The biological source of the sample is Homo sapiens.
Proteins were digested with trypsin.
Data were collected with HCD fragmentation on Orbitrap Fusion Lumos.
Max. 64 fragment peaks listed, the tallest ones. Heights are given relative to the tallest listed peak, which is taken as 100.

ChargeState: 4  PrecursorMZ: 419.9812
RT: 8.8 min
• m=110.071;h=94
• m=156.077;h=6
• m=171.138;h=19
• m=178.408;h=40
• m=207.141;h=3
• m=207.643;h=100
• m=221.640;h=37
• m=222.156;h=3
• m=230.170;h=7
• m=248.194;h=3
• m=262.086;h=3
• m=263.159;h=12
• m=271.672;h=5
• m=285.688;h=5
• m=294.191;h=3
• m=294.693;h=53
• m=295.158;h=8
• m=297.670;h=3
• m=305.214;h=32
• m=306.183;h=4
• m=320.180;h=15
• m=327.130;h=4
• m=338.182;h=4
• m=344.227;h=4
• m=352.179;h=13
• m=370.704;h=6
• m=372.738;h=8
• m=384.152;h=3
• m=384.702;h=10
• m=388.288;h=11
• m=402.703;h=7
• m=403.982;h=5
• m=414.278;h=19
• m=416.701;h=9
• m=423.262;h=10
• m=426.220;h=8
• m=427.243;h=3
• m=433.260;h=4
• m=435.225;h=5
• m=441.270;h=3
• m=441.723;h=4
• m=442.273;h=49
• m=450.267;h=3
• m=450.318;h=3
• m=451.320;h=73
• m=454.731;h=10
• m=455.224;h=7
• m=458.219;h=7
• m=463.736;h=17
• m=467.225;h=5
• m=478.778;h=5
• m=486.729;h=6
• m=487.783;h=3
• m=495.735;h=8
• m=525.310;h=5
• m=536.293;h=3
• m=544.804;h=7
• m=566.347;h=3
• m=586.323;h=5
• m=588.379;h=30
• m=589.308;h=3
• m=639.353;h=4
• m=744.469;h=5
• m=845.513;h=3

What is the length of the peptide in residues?
Its length is 9 residues.

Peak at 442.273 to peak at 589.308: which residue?
The spacing comes out at 147.035. That corresponds to methionine (M) with oxidation, residue mass 147.035.

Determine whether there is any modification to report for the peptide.
Yes, the following: a TMTpro tag on the N-terminus, oxidation on M2 and a TMTpro tag on K9.

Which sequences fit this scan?
(tmtpro)-HM(ox)NETGVHK(tmtpro) (99%)

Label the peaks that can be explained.
- H immonium, 110.071
- b1^2+, 221.640
- internal-M(ox)N, 262.086
- y2^2+, 294.693
- b2^2+, 295.158
- cleaved tag, 305.214
- y3^2+, 344.227
- b3^2+, 352.179
- y4^2+, 372.738
- precursor-64^4+, 403.982
- a1, 414.278
- b4^2+, 416.701
- y5^2+, 423.262
- b1, 442.273
- y1, 451.320
- b5-18^2+, 458.219
- b5^2+, 467.225
- y6-18^2+, 478.778
- b6-18^2+, 486.729
- y6^2+, 487.783
- b6^2+, 495.735
- b2-64, 525.310
- y7-17^2+, 536.293
- y7^2+, 544.804
- y2, 588.379
- b2, 589.308
- b3-64, 639.353
- y4, 744.469
- y5, 845.513

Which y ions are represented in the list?
y1, y2, y3, y4, y5, y6 and y7.

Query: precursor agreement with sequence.
Calc. m/z 419.9813, error -0.3 ppm.

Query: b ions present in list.
b1, b2, b3, b4, b5 and b6.

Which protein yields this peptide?
TATA-binding protein-associated factor 172 (BTAF1, O14981), residues 381 to 389.